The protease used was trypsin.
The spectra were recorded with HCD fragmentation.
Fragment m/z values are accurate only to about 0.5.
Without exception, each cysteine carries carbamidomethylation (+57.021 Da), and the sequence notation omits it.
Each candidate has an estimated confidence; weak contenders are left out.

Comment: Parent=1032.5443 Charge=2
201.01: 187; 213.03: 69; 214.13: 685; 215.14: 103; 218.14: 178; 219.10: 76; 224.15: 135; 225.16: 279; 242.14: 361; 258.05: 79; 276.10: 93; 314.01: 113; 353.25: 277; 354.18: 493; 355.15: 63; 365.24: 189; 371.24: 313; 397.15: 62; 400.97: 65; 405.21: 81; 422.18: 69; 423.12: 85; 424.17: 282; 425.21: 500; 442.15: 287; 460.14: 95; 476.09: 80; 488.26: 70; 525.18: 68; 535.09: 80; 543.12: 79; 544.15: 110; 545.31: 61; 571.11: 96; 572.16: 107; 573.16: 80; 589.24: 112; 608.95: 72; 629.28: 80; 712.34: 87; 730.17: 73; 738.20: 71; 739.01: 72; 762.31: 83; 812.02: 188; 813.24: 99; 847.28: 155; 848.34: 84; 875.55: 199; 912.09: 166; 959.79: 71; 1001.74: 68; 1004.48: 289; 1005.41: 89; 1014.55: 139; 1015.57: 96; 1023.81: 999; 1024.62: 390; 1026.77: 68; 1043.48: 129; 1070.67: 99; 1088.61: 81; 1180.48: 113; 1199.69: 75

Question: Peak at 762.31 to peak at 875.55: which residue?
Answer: The gap equals 113.24 and corresponds to leucine or isoleucine (L/I), which has a residue mass of 113.08.

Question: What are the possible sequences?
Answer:
- QIEAFGTTPDELRQLFAK - 99%

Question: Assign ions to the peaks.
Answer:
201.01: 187 unassigned; 213.03: 69 unassigned; 214.13: 685 a2; 215.14: 103 unassigned; 218.14: 178 y2; 219.10: 76 unassigned; 224.15: 135 b2-H2O; 225.16: 279 b2-NH3; 242.14: 361 b2; 258.05: 79 unassigned; 276.10: 93 unassigned; 314.01: 113 unassigned; 353.25: 277 b3-H2O; 354.18: 493 b3-NH3; 355.15: 63 b3-NH3 isotope; 365.24: 189 y3; 371.24: 313 b3; 397.15: 62 unassigned; 400.97: 65 unassigned; 405.21: 81 unassigned; 422.18: 69 unassigned; 423.12: 85 unassigned; 424.17: 282 b4-H2O; 425.21: 500 b4-NH3; 442.15: 287 b4; 460.14: 95 unassigned; 476.09: 80 unassigned; 488.26: 70 unassigned; 525.18: 68 unassigned; 535.09: 80 unassigned; 543.12: 79 unassigned; 544.15: 110 unassigned; 545.31: 61 unassigned; 571.11: 96 unassigned; 572.16: 107 unassigned; 573.16: 80 unassigned; 589.24: 112 b5; 608.95: 72 y10^2; 629.28: 80 b6-NH3; 712.34: 87 unassigned; 730.17: 73 unassigned; 738.20: 71 unassigned; 739.01: 72 unassigned; 762.31: 83 y6; 812.02: 188 y14^2; 813.24: 99 unassigned; 847.28: 155 unassigned; 848.34: 84 unassigned; 875.55: 199 y7; 912.09: 166 y16^2; 959.79: 71 unassigned; 1001.74: 68 unassigned; 1004.48: 289 y8; 1005.41: 89 y8 isotope; 1014.55: 139 unassigned; 1015.57: 96 unassigned; 1023.81: 999 precursor-H2O^2; 1024.62: 390 unassigned; 1026.77: 68 unassigned; 1043.48: 129 b10-NH3; 1070.67: 99 unassigned; 1088.61: 81 unassigned; 1180.48: 113 unassigned; 1199.69: 75 y10-NH3

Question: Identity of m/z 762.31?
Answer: It is y6 at m/z 762.31: the last 6 residues (RQLFAK), charge 1+.

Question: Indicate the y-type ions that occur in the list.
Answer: y2, y3, y6, y7, y8, y10, y14 and y16.